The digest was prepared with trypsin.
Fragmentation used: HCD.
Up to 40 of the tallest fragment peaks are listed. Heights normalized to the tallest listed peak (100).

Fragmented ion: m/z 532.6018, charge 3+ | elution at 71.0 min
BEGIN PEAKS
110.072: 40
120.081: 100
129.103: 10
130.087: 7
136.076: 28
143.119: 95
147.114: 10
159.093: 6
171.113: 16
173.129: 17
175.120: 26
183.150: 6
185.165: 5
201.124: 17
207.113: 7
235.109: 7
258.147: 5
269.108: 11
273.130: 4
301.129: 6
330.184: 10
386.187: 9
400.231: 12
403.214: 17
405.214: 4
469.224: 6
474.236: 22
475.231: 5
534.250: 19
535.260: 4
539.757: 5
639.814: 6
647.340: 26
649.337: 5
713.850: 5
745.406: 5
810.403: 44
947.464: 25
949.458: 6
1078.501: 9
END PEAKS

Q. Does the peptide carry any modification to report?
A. No modifications to list.

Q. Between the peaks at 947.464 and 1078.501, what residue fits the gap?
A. Difference 131.037, in line with methionine (M) (residue mass 131.040).

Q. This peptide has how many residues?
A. 13 amino acid residues.

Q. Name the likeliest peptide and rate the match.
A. GLFSLMHYLMPMR [99%]

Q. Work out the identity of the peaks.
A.
* 120.08 = F immonium
* 143.12 = a2+
* 810.40 = y6+
* 110.07 = H immonium
* 136.08 = Y immonium
* 175.12 = y1+
* 647.34 = y5+
* 947.46 = y7+
* 474.24 = y7++
* 534.25 = y4+
* 173.13 = int SL-CO
* 403.21 = y3+
* 201.12 = int SL
* 171.11 = b2+
* 269.11 = int MH
* 1078.50 = y8+
* 386.19 = y3-NH3+
* 207.11 = int FS-CO
* 235.11 = int FS
* 639.81 = y10++
* 301.13 = int HY
* 949.46 = b8+
* 469.22 = int SLMH
* 649.34 = b6+
* 539.76 = y8++
* 475.23 = b8++
* 405.21 = b4+